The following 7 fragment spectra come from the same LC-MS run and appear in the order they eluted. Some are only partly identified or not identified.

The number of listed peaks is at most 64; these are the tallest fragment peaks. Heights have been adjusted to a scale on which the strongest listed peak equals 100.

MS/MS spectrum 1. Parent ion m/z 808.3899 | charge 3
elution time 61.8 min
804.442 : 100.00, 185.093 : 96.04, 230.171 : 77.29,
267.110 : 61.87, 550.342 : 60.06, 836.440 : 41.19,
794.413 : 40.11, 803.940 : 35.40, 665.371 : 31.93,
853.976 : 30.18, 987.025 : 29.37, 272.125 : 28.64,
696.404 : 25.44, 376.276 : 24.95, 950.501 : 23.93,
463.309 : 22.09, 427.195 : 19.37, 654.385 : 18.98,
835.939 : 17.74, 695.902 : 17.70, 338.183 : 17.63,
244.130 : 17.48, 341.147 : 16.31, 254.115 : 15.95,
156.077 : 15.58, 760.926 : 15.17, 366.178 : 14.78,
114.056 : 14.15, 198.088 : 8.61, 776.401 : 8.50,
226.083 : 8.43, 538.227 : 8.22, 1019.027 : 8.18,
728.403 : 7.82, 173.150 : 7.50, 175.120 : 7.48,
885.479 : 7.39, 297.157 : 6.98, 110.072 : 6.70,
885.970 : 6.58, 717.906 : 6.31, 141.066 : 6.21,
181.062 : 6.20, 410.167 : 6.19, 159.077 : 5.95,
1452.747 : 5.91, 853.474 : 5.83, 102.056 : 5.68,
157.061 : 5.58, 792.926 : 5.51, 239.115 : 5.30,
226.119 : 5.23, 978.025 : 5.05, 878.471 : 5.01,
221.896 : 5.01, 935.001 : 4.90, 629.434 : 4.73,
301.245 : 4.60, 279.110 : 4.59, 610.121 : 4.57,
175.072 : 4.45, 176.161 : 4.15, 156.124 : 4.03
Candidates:
#1 [Acetyl]-AASS[Phospho]SQVSEM[Oxidation]K[TMT6plex]GVEDSSK[TMT6plex] (prob. 60%)
#2 [Acetyl]-AASSS[Phospho]QVSEM[Oxidation]K[TMT6plex]GVEDSSK[TMT6plex] (prob. 30%)
#3 [Acetyl]-AAS[Phospho]SSQVSEM[Oxidation]K[TMT6plex]GVEDSSK[TMT6plex] (prob. 5%)
Assigned peaks, taking the likeliest candidate:
804.442 : 100.00 unassigned, 185.093 : 96.04 b_2, 230.171 : 77.29 cleaved tag,
267.110 : 61.87 unassigned, 550.342 : 60.06 y_3, 836.440 : 41.19 unassigned,
794.413 : 40.11 y_5, 803.940 : 35.40 y_11-CH4SO 2+, 665.371 : 31.93 y_4,
853.976 : 30.18 unassigned, 987.025 : 29.37 unassigned, 272.125 : 28.64 b_3,
696.404 : 25.44 unassigned, 376.276 : 24.95 y_1, 950.501 : 23.93 y_7,
463.309 : 22.09 y_2, 427.195 : 19.37 unassigned, 654.385 : 18.98 y_8 2+,
835.939 : 17.74 y_11 2+, 695.902 : 17.70 unassigned, 338.183 : 17.63 unassigned,
244.130 : 17.48 a_3, 341.147 : 16.31 b_4-H3PO4, 254.115 : 15.95 b_3-H2O,
156.077 : 15.58 unassigned, 760.926 : 15.17 unassigned, 366.178 : 14.78 unassigned,
114.056 : 14.15 b_1, 198.088 : 8.61 unassigned, 776.401 : 8.50 y_5-H2O,
226.083 : 8.43 unassigned, 538.227 : 8.22 unassigned, 1019.027 : 8.18 unassigned,
728.403 : 7.82 unassigned, 173.150 : 7.50 unassigned, 175.120 : 7.48 unassigned,
885.479 : 7.39 y_12 2+, 297.157 : 6.98 unassigned, 110.072 : 6.70 unassigned,
885.970 : 6.58 unassigned, 717.906 : 6.31 unassigned, 141.066 : 6.21 unassigned,
181.062 : 6.20 unassigned, 410.167 : 6.19 unassigned, 159.077 : 5.95 unassigned,
1452.747 : 5.91 unassigned, 853.474 : 5.83 y_12-CH4SO 2+, 102.056 : 5.68 immonium E,
157.061 : 5.58 unassigned, 792.926 : 5.51 unassigned, 239.115 : 5.30 unassigned,
226.119 : 5.23 unassigned, 978.025 : 5.05 unassigned, 878.471 : 5.01 unassigned,
221.896 : 5.01 unassigned, 935.001 : 4.90 unassigned, 629.434 : 4.73 unassigned,
301.245 : 4.60 unassigned, 279.110 : 4.59 unassigned, 610.121 : 4.57 unassigned,
175.072 : 4.45 unassigned, 176.161 : 4.15 unassigned, 156.124 : 4.03 unassigned

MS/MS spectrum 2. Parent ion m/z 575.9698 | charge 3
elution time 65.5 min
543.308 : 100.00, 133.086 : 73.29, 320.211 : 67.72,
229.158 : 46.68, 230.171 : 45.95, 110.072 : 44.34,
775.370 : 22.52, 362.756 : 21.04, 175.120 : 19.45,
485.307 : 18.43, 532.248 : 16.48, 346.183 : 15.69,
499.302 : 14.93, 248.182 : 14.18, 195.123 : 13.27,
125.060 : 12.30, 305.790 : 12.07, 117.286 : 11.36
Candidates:
#1 [TMT6plex]-ARLS[Phospho]ITGSVGENGR (prob. 90%)
#2 [TMT6plex]-ARLSIT[Phospho]GSVGENGR (prob. 5%)
Assigned peaks, taking the likeliest candidate:
543.308 : 100.00 prec-H3PO4 3+, 133.086 : 73.29 unassigned, 320.211 : 67.72 b_4-H3PO4 2+,
229.158 : 46.68 b_2 2+, 230.171 : 45.95 cleaved tag, 110.072 : 44.34 unassigned,
775.370 : 22.52 y_8, 362.756 : 21.04 unassigned, 175.120 : 19.45 y_1,
485.307 : 18.43 unassigned, 532.248 : 16.48 y_5, 346.183 : 15.69 y_3,
499.302 : 14.93 b_8-H3PO4 2+, 248.182 : 14.18 unassigned, 195.123 : 13.27 unassigned,
125.060 : 12.30 unassigned, 305.790 : 12.07 unassigned, 117.286 : 11.36 unassigned

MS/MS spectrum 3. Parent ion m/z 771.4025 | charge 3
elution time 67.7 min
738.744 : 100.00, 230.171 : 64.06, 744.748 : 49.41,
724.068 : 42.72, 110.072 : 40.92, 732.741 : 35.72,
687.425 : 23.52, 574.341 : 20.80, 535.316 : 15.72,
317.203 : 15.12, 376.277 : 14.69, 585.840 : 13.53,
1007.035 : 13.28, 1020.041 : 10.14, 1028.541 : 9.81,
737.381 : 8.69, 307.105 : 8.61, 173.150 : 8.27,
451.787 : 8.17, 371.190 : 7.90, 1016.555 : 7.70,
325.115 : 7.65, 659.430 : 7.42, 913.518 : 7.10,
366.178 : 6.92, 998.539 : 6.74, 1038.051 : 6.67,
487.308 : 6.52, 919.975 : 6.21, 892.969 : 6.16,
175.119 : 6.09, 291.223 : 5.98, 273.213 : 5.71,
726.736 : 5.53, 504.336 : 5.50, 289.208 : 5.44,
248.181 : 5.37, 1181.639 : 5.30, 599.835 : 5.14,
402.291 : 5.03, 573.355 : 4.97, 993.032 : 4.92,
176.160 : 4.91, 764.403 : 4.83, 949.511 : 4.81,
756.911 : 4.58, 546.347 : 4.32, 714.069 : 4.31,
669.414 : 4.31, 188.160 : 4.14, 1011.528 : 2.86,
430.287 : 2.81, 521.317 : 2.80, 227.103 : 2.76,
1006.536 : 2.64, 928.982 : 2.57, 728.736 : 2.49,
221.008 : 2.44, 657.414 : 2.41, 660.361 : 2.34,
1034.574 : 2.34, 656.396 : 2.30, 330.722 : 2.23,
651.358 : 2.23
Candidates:
#1 [TMT6plex]-SIGSLPEREPSASTS[Phospho]QK[TMT6plex] (prob. 75%)
#2 [TMT6plex]-SIGSLPEREPSAST[Phospho]SQK[TMT6plex] (prob. 10%)
#3 [TMT6plex]-SIGSLPEREPSAS[Phospho]TSQK[TMT6plex] (prob. 10%)
Assigned peaks, taking the likeliest candidate:
738.744 : 100.00 prec-H3PO4 3+, 230.171 : 64.06 cleaved tag, 744.748 : 49.41 unassigned,
724.068 : 42.72 unassigned, 110.072 : 40.92 unassigned, 732.741 : 35.72 unassigned,
687.425 : 23.52 b_5, 574.341 : 20.80 b_4, 535.316 : 15.72 b_8 2+,
317.203 : 15.12 b_1, 376.277 : 14.69 y_1, 585.840 : 13.53 unassigned,
1007.035 : 13.28 unassigned, 1020.041 : 10.14 unassigned, 1028.541 : 9.81 unassigned,
737.381 : 8.69 unassigned, 307.105 : 8.61 unassigned, 173.150 : 8.27 unassigned,
451.787 : 8.17 unassigned, 371.190 : 7.90 unassigned, 1016.555 : 7.70 y_8-H3PO4,
325.115 : 7.65 unassigned, 659.430 : 7.42 a_5, 913.518 : 7.10 b_7,
366.178 : 6.92 unassigned, 998.539 : 6.74 unassigned, 1038.051 : 6.67 unassigned,
487.308 : 6.52 b_3, 919.975 : 6.21 b_16-H3PO4 2+, 892.969 : 6.16 y_15-H3PO4 2+,
175.119 : 6.09 unassigned, 291.223 : 5.98 unassigned, 273.213 : 5.71 unassigned,
726.736 : 5.53 unassigned, 504.336 : 5.50 y_2, 289.208 : 5.44 a_1,
248.181 : 5.37 unassigned, 1181.639 : 5.30 b_9-NH3, 599.835 : 5.14 b_9 2+,
402.291 : 5.03 a_2, 573.355 : 4.97 y_3-H3PO4, 993.032 : 4.92 unassigned,
176.160 : 4.91 unassigned, 764.403 : 4.83 y_12-H3PO4 2+, 949.511 : 4.81 y_16-H3PO4 2+,
756.911 : 4.58 unassigned, 546.347 : 4.32 a_4, 714.069 : 4.31 unassigned,
669.414 : 4.31 b_5-H2O, 188.160 : 4.14 unassigned, 1011.528 : 2.86 unassigned,
430.287 : 2.81 b_2, 521.317 : 2.80 unassigned, 227.103 : 2.76 unassigned,
1006.536 : 2.64 unassigned, 928.982 : 2.57 unassigned, 728.736 : 2.49 unassigned,
221.008 : 2.44 unassigned, 657.414 : 2.41 unassigned, 660.361 : 2.34 unassigned,
1034.574 : 2.34 unassigned, 656.396 : 2.30 unassigned, 330.722 : 2.23 unassigned,
651.358 : 2.23 y_10-H3PO4 2+

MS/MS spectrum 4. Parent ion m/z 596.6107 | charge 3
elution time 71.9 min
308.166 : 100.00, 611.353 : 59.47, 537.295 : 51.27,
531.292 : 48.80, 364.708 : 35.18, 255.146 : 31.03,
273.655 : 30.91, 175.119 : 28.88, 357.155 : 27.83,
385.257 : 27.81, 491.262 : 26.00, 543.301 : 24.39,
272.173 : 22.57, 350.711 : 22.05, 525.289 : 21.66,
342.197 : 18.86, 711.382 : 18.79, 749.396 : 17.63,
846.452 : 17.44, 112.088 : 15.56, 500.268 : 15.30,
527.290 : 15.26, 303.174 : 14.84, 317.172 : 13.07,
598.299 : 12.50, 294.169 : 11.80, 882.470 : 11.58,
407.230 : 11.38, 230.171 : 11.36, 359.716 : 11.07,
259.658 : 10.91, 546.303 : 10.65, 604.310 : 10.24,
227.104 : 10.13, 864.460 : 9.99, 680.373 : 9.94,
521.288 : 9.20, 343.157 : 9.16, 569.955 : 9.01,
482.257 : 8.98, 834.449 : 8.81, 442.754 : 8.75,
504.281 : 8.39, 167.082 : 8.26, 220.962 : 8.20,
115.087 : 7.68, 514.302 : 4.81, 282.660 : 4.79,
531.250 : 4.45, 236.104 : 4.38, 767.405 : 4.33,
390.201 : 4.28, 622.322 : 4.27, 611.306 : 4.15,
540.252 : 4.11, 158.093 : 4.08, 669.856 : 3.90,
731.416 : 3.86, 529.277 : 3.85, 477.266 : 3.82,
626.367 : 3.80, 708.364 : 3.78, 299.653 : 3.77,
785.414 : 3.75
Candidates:
#1 [TMT6plex]-C[Carbamidomethyl]RS[Phospho]LPSS[Phospho]PELPR (prob. 95%)
Assigned peaks:
308.166 : 100.00 b_3-H3PO4 2+, 611.353 : 59.47 y_5, 537.295 : 51.27 unassigned,
531.292 : 48.80 unassigned, 364.708 : 35.18 b_4-H3PO4 2+, 255.146 : 31.03 y_2-NH3,
273.655 : 30.91 b_2 2+, 175.119 : 28.88 y_1, 357.155 : 27.83 b_3 2+,
385.257 : 27.81 y_3, 491.262 : 26.00 unassigned, 543.301 : 24.39 unassigned,
272.173 : 22.57 y_2, 350.711 : 22.05 unassigned, 525.289 : 21.66 unassigned,
342.197 : 18.86 unassigned, 711.382 : 18.79 unassigned, 749.396 : 17.63 unassigned,
846.452 : 17.44 unassigned, 112.088 : 15.56 immonium R-NH3, 500.268 : 15.30 unassigned,
527.290 : 15.26 unassigned, 303.174 : 14.84 unassigned, 317.172 : 13.07 unassigned,
598.299 : 12.50 unassigned, 294.169 : 11.80 unassigned, 882.470 : 11.58 unassigned,
407.230 : 11.38 unassigned, 230.171 : 11.36 cleaved tag, 359.716 : 11.07 unassigned,
259.658 : 10.91 unassigned, 546.303 : 10.65 b_2, 604.310 : 10.24 unassigned,
227.104 : 10.13 int. PE, 864.460 : 9.99 y_8-H3PO4, 680.373 : 9.94 y_6-H3PO4,
521.288 : 9.20 unassigned, 343.157 : 9.16 unassigned, 569.955 : 9.01 unassigned,
482.257 : 8.98 unassigned, 834.449 : 8.81 unassigned, 442.754 : 8.75 unassigned,
504.281 : 8.39 unassigned, 167.082 : 8.26 unassigned, 220.962 : 8.20 unassigned,
115.087 : 7.68 unassigned, 514.302 : 4.81 y_4, 282.660 : 4.79 unassigned,
531.250 : 4.45 unassigned, 236.104 : 4.38 unassigned, 767.405 : 4.33 y_7-H3PO4,
390.201 : 4.28 b_1, 622.322 : 4.27 unassigned, 611.306 : 4.15 unassigned,
540.252 : 4.11 b_7-H3PO4 2+, 158.093 : 4.08 y_1-NH3, 669.856 : 3.90 unassigned,
731.416 : 3.86 unassigned, 529.277 : 3.85 b_2-NH3, 477.266 : 3.82 unassigned,
626.367 : 3.80 unassigned, 708.364 : 3.78 unassigned, 299.653 : 3.77 unassigned,
785.414 : 3.75 unassigned

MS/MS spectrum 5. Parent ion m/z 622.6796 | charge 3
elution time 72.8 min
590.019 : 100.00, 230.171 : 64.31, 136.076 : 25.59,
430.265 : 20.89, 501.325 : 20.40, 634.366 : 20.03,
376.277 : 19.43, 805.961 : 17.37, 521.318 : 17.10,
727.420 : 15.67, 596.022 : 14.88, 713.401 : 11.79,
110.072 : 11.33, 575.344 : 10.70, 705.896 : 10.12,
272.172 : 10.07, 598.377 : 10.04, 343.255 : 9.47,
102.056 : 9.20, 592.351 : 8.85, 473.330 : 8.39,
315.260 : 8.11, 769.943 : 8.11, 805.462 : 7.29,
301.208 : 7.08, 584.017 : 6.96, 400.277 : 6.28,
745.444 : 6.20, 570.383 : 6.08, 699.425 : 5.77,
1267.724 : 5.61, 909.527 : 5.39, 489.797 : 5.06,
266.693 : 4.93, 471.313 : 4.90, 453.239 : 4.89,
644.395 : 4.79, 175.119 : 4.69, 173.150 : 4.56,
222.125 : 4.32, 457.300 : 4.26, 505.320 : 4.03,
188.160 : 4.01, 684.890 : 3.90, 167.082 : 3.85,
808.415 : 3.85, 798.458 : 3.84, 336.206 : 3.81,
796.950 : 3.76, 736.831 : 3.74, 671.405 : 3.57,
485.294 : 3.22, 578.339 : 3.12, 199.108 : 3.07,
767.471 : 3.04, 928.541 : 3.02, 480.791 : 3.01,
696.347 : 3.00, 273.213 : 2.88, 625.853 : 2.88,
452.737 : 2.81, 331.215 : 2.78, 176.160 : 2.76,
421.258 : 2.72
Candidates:
#1 [TMT6plex]-LGTPELS[Phospho]PTERK[TMT6plex] (prob. 98%)
Assigned peaks:
590.019 : 100.00 prec-H3PO4 3+, 230.171 : 64.31 cleaved tag, 136.076 : 25.59 unassigned,
430.265 : 20.89 y_5 2+, 501.325 : 20.40 b_3, 634.366 : 20.03 y_9-H3PO4 2+,
376.277 : 19.43 y_1, 805.961 : 17.37 unassigned, 521.318 : 17.10 y_7-H3PO4 2+,
727.420 : 15.67 b_5, 596.022 : 14.88 unassigned, 713.401 : 11.79 y_11-H3PO4 2+,
110.072 : 11.33 unassigned, 575.344 : 10.70 unassigned, 705.896 : 10.12 unassigned,
272.172 : 10.07 unassigned, 598.377 : 10.04 b_4, 343.255 : 9.47 b_1,
102.056 : 9.20 immonium E, 592.351 : 8.85 unassigned, 473.330 : 8.39 a_3,
315.260 : 8.11 a_1, 769.943 : 8.11 unassigned, 805.462 : 7.29 unassigned,
301.208 : 7.08 unassigned, 584.017 : 6.96 unassigned, 400.277 : 6.28 b_2,
745.444 : 6.20 y_4-NH3, 570.383 : 6.08 a_4, 699.425 : 5.77 a_5,
1267.724 : 5.61 y_9-H3PO4, 909.527 : 5.39 b_7-H3PO4, 489.797 : 5.06 unassigned,
266.693 : 4.93 y_2 2+, 471.313 : 4.90 unassigned, 453.239 : 4.89 unassigned,
644.395 : 4.79 y_3-NH3, 175.119 : 4.69 unassigned, 173.150 : 4.56 unassigned,
222.125 : 4.32 unassigned, 457.300 : 4.26 unassigned, 505.320 : 4.03 unassigned,
188.160 : 4.01 unassigned, 684.890 : 3.90 y_10-H3PO4 2+, 167.082 : 3.85 unassigned,
808.415 : 3.85 unassigned, 798.458 : 3.84 unassigned, 336.206 : 3.81 unassigned,
796.950 : 3.76 unassigned, 736.831 : 3.74 unassigned, 671.405 : 3.57 unassigned,
485.294 : 3.22 unassigned, 578.339 : 3.12 unassigned, 199.108 : 3.07 int. TP,
767.471 : 3.04 unassigned, 928.541 : 3.02 y_6-H3PO4, 480.791 : 3.01 unassigned,
696.347 : 3.00 unassigned, 273.213 : 2.88 unassigned, 625.853 : 2.88 unassigned,
452.737 : 2.81 unassigned, 331.215 : 2.78 y_3 2+, 176.160 : 2.76 unassigned,
421.258 : 2.72 y_5-H2O 2+

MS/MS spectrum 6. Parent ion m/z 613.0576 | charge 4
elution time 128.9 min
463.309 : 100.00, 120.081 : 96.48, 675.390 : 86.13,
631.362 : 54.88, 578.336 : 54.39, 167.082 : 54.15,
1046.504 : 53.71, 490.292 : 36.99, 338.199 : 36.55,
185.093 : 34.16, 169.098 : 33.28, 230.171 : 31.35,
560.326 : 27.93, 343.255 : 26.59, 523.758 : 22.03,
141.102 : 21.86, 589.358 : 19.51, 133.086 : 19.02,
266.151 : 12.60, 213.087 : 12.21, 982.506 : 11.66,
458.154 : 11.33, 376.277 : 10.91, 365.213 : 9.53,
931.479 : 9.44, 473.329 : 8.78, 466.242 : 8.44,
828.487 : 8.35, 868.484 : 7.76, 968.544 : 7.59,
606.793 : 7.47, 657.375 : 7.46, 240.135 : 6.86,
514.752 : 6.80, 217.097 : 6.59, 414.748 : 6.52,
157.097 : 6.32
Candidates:
#1 [TMT6plex]-IM[Oxidation]VGS[Phospho]TDDPSVFSLPDSK[TMT6plex] (prob. 70%)
#2 [TMT6plex]-IM[Oxidation]VGST[Phospho]DDPSVFSLPDSK[TMT6plex] (prob. 25%)
Assigned peaks, taking the likeliest candidate:
463.309 : 100.00 y_2, 120.081 : 96.48 immonium F, 675.390 : 86.13 y_4,
631.362 : 54.88 unassigned, 578.336 : 54.39 y_3, 167.082 : 54.15 int. PS-H2O,
1046.504 : 53.71 b_8-H3PO4, 490.292 : 36.99 b_2, 338.199 : 36.55 y_4 2+,
185.093 : 34.16 int. PS, 169.098 : 33.28 unassigned, 230.171 : 31.35 cleaved tag,
560.326 : 27.93 y_3-H2O, 343.255 : 26.59 b_1, 523.758 : 22.03 unassigned,
141.102 : 21.86 unassigned, 589.358 : 19.51 b_3, 133.086 : 19.02 unassigned,
266.151 : 12.60 unassigned, 213.087 : 12.21 int. DP, 982.506 : 11.66 unassigned,
458.154 : 11.33 unassigned, 376.277 : 10.91 y_1, 365.213 : 9.53 unassigned,
931.479 : 9.44 b_7-H3PO4, 473.329 : 8.78 unassigned, 466.242 : 8.44 unassigned,
828.487 : 8.35 unassigned, 868.484 : 7.76 unassigned, 968.544 : 7.59 unassigned,
606.793 : 7.47 unassigned, 657.375 : 7.46 y_4-H2O, 240.135 : 6.86 unassigned,
514.752 : 6.80 unassigned, 217.097 : 6.59 unassigned, 414.748 : 6.52 unassigned,
157.097 : 6.32 int. VG

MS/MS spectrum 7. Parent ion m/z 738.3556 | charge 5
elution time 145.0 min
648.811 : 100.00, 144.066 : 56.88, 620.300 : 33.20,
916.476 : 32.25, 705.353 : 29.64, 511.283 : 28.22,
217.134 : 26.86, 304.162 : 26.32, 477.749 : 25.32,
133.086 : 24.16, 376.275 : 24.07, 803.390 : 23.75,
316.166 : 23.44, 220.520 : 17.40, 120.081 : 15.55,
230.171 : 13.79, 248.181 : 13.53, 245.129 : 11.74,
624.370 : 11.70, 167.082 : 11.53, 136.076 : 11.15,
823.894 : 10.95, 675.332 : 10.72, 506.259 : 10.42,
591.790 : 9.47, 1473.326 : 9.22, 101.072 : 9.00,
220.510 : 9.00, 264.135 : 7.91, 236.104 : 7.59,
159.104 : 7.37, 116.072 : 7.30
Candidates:
#1 [TMT6plex]-SGHLGSGEGGNGGLPFAAC[Carbamidomethyl]S[Phospho]PPSPSALIQELEER (prob. 40%)
#2 [TMT6plex]-SGHLGSGEGGNGGLPFAAC[Carbamidomethyl]SPPS[Phospho]PSALIQELEER (prob. 35%)
#3 [TMT6plex]-SGHLGSGEGGNGGLPFAAC[Carbamidomethyl]SPPSPS[Phospho]ALIQELEER (prob. 10%)
Assigned peaks, taking the likeliest candidate:
648.811 : 100.00 b_13 2+, 144.066 : 56.88 unassigned, 620.300 : 33.20 b_12 2+,
916.476 : 32.25 y_7, 705.353 : 29.64 b_14 2+, 511.283 : 28.22 b_3,
217.134 : 26.86 int. PF-CO, 304.162 : 26.32 y_2, 477.749 : 25.32 b_8 2+,
133.086 : 24.16 unassigned, 376.275 : 24.07 unassigned, 803.390 : 23.75 y_6,
316.166 : 23.44 int. PFA, 220.520 : 17.40 unassigned, 120.081 : 15.55 immonium F,
230.171 : 13.79 cleaved tag, 248.181 : 13.53 unassigned, 245.129 : 11.74 int. PF,
624.370 : 11.70 b_4, 167.082 : 11.53 unassigned, 136.076 : 11.15 unassigned,
823.894 : 10.95 unassigned, 675.332 : 10.72 y_5, 506.259 : 10.42 b_9 2+,
591.790 : 9.47 b_11 2+, 1473.326 : 9.22 unassigned, 101.072 : 9.00 immonium Q,
220.510 : 9.00 unassigned, 264.135 : 7.91 unassigned, 236.104 : 7.59 unassigned,
159.104 : 7.37 unassigned, 116.072 : 7.30 unassigned

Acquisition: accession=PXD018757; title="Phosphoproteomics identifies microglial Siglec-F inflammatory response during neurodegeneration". The material is from Mus musculus. Urea lysis, trypsin digestion, TMT 6/10-plex labelling, pTyr IP plus IMAC, pSer/pThr motif IP, high-pH fractionation, Fe-NTA; nanoLC-MS/MS on Q Exactive Plus/HF-X Orbitrap, HCD. Experimental condition: method: TMT labelled, phosphopeptide enrichment, LC-MS/MS. Enzymatic digestion was performed using trypsin. The method of fragmentation was HCD.